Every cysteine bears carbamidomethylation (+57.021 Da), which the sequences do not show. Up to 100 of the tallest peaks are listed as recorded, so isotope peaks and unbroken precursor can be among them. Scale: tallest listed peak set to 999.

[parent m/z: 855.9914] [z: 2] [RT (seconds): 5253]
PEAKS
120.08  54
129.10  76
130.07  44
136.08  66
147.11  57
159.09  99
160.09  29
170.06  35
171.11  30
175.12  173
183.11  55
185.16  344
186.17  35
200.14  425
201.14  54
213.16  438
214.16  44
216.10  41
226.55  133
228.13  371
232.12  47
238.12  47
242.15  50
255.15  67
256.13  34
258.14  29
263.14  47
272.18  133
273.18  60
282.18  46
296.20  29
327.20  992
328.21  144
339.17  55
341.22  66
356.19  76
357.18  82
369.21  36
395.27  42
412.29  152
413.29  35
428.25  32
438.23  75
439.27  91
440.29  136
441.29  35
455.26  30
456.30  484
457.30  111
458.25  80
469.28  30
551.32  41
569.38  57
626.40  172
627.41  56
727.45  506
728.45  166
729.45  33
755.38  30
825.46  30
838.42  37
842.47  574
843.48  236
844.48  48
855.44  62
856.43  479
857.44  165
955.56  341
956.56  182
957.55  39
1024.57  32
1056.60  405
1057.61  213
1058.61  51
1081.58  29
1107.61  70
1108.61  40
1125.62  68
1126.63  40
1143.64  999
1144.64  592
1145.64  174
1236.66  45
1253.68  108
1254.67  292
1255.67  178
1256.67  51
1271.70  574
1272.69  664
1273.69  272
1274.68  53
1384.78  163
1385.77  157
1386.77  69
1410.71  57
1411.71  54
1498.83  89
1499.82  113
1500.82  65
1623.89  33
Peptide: VLNIQSTIDTGLPAIR (0.50); or VLNIQSTIDTGLPALR (0.50)
Mass alone cannot separate the I and L versions.
Observed mass: 1709.968 Da
Matched peaks (first sequence): 1143.64 -> y11, 327.20 -> b3, 1272.69 -> y12 iso1, 1144.64 -> y11 iso1, 842.47 -> y8, 1271.70 -> y12, 727.45 -> y7, 456.30 -> y4, 213.16 -> b2, 200.14 -> internal LN-CO, 1056.60 -> y10, 228.13 -> internal LN, 185.16 -> a2, 955.56 -> y9, 1254.67 -> y12-NH3, 1273.69 -> y12 iso2, 843.48 -> y8 iso1, 1057.61 -> y10 iso1, 956.56 -> y9 iso1, 1255.67 -> y12-NH3 iso1, 1145.64 -> y11 iso2, 175.12 -> y1, 626.40 -> y6, 728.45 -> y7 iso1, 1384.78 -> y13, 1385.77 -> y13 iso1, 412.29 -> a4, 328.21 -> b3 iso1, 440.29 -> b4, 1499.82 -> y14 iso1, 457.30 -> y4 iso1, 1253.68 -> y12-H2O, 439.27 -> y4-NH3, 1498.83 -> y14, 356.19 -> internal NIQ, 1386.77 -> y13 iso2, 1125.62 -> y11-H2O, 341.22 -> internal LNI, 1500.82 -> y14 iso2, 569.38 -> y5, 201.14 -> internal LN-CO iso1, 1256.67 -> y12-NH3 iso2, 1058.61 -> y10 iso2, 242.15 -> internal IQ, 844.48 -> y8 iso2, 282.18 -> internal LPA, 214.16 -> b2 iso1, 395.27 -> internal LPAI, 551.32 -> b5-NH3, 216.10 -> internal QS, 1126.63 -> y11-H2O iso1, 369.21 -> internal TGLP, 413.29 -> a4 iso1, 441.29 -> b4 iso1, 186.17 -> a2 iso1, 729.45 -> y7 iso2, 171.11 -> internal GL, 469.28 -> y9-H2O(2+)

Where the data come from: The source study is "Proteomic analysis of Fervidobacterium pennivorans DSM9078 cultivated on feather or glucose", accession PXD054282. The biological source of the sample is Fervidobacterium pennivorans DSM 9078. The sample: strain: DSM 9078; genome: CP003260. The proteins were cleaved with trypsin. MS used: Orbitrap Exploris 480.